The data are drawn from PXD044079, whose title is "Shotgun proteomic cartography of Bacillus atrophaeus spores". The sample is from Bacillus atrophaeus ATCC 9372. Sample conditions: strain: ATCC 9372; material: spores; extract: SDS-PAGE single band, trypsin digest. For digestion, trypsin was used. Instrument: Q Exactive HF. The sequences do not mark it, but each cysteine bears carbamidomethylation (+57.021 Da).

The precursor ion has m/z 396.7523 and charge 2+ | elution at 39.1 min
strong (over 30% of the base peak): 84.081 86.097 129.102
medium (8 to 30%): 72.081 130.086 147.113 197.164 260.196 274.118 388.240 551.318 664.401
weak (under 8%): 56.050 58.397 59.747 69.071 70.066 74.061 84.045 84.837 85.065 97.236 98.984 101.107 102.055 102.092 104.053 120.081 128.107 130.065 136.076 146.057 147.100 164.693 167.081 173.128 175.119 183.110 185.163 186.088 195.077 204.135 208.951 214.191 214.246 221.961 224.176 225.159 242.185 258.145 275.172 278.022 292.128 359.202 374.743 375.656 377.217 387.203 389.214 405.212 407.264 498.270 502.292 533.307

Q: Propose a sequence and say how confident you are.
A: KIGSFLK [98%]

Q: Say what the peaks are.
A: 84.081 = imm K-NH3; 86.097 = imm L/I; 101.107 = a1; 120.081 = imm F; 129.102 = y1-H2O; 130.086 = y1-NH3; 147.113 = y1; 214.191 = a2; 224.176 = b2-H2O; 225.159 = b2-NH3; 242.185 = b2; 258.145 = internal IGS; 260.196 = y2; 274.118 = internal GSF-H2O; 292.128 = internal GSF; 388.240 = precursor-NH3^2; 405.212 = internal IGSF; 407.264 = y3; 533.307 = b5; 551.318 = y5; 664.401 = y6

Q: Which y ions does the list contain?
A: y1, y2, y3, y5 and y6.

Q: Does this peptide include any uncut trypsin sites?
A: Yes, 1: after K1.

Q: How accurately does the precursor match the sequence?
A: Theoretical m/z = 396.7525, thus error = -0.6 ppm.

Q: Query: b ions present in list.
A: b2 and b5.